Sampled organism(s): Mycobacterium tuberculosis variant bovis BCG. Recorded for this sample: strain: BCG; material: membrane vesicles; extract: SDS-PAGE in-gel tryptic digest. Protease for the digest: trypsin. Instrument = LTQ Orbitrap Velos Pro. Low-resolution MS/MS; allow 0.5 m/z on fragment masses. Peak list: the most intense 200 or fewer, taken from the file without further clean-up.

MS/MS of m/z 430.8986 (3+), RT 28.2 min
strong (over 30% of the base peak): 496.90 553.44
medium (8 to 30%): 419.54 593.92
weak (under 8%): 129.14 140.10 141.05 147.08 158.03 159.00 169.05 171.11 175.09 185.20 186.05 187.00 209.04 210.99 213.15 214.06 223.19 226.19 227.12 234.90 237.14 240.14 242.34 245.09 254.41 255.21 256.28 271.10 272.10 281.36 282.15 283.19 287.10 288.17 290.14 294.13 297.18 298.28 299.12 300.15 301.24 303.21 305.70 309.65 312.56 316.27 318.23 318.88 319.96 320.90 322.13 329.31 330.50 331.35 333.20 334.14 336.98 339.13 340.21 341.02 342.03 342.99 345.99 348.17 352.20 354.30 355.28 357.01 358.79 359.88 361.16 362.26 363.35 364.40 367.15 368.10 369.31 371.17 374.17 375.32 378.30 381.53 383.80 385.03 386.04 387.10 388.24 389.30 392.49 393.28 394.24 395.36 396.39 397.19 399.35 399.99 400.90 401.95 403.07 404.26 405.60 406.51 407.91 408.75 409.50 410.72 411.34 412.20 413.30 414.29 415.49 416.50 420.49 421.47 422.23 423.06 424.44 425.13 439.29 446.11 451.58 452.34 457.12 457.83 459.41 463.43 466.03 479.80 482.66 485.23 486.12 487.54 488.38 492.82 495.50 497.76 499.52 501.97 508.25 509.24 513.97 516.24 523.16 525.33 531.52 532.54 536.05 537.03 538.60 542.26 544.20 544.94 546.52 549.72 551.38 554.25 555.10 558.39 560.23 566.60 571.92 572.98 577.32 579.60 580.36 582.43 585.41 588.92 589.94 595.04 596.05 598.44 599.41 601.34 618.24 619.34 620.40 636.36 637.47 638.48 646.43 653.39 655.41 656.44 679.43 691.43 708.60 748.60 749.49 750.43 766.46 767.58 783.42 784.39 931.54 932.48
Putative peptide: NALDKLQFADR
Probability correct: 99%
PTMs: none; Calculated mass: 1289.6728 Da; Precursor mass error: +0.9 ppm; Cleavages seen: 5 of 10; Source protein: UPF0353 protein Rv1481 (Rv1481, P9WFJ7); Position in protein: 163-173; Taxon: Mycobacterium tuberculosis
Peak identities: 186.05 = b2 | 299.12 = b3 | 361.16 = y3 | 362.26 = y3 isotope | 392.49 = b7 2+ | 496.90 = y8 2+ | 508.25 = y4 | 509.24 = y4 isotope | 553.44 = y9 2+ | 588.92 = y10 2+